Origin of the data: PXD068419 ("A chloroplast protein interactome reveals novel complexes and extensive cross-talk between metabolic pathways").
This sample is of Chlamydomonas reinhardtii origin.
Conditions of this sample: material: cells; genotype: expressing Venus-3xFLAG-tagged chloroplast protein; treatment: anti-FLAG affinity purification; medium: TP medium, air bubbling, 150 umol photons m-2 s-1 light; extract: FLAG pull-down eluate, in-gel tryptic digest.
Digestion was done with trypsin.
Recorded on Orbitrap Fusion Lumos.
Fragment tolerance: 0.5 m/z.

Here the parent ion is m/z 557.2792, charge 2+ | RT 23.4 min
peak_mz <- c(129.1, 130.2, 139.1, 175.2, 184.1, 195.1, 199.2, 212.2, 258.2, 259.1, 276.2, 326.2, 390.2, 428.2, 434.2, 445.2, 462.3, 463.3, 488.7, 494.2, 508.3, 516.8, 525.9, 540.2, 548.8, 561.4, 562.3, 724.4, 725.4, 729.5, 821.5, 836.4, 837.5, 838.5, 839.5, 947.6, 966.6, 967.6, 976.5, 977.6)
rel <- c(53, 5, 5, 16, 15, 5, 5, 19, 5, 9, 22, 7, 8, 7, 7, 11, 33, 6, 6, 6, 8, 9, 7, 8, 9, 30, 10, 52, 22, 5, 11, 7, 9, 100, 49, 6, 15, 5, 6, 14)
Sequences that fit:
1) M[Oxidation]KNYVWTR [0.99]
Modified residues: oxidation on M1 | Calculated monoisotopic mass: 1112.5437 Da | Explained intensity: 63% | Bonds covered: 6 of 7 | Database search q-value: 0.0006 | Neutral mass: 1112.544 Da | Order not fixed by the main ion series: W6-T7
Fragment ions: 838.5 y6; 724.4 y5; 839.5 y6 13C; 462.3 y3; 561.4 y4; 276.2 b2 or y2; 725.4 y5 13C; 175.2 y1; 966.6 y7; 821.5 y6-NH3 or b6-NH3; 445.2 y3-NH3; 562.3 y4 13C; 259.1 b2-NH3; 390.2 b3; 463.3 y3 13C; 967.6 y7 13C